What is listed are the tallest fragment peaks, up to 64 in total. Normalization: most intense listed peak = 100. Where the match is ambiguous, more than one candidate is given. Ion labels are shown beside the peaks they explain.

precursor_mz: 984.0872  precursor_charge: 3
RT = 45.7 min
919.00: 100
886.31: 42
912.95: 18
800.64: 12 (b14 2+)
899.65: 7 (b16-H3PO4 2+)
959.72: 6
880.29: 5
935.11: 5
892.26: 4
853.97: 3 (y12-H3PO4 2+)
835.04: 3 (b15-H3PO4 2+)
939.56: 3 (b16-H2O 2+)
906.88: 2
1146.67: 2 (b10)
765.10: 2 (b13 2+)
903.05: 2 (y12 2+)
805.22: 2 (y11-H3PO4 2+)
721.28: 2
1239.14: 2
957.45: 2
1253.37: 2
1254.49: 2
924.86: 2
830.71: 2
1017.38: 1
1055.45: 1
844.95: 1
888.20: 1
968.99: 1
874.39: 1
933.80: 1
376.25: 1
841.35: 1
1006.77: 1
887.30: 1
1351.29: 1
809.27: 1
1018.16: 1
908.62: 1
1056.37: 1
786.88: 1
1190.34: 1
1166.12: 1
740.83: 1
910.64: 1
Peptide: (+229.16)-SAASPVVSSMPERAS(+79.97)ES(+79.97)S(+79.97)SEEK(+229.16)
ID confidence: 50%
Competing matches: (+229.16)-SAASPVVSSMPERAS(+79.97)ES(+79.97)SS(+79.97)EEK(+229.16) (25%); (+229.16)-SAASPVVSSMPERAS(+79.97)ESS(+79.97)S(+79.97)EEK(+229.16) (20%)
Organism: Homo sapiens | Observed mass: 2949.240 Da

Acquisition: Sample species: Homo sapiens. The sample: strain: HEK293T; material: cells; extract: phosphopeptide enrichment (Fe-NTA); fraction: 4. Protein digestion was performed with trypsin. The mass spectrometer used was Orbitrap Fusion Lumos, with CID as the fragmentation method. Fragment m/z values are accurate only to about 0.5.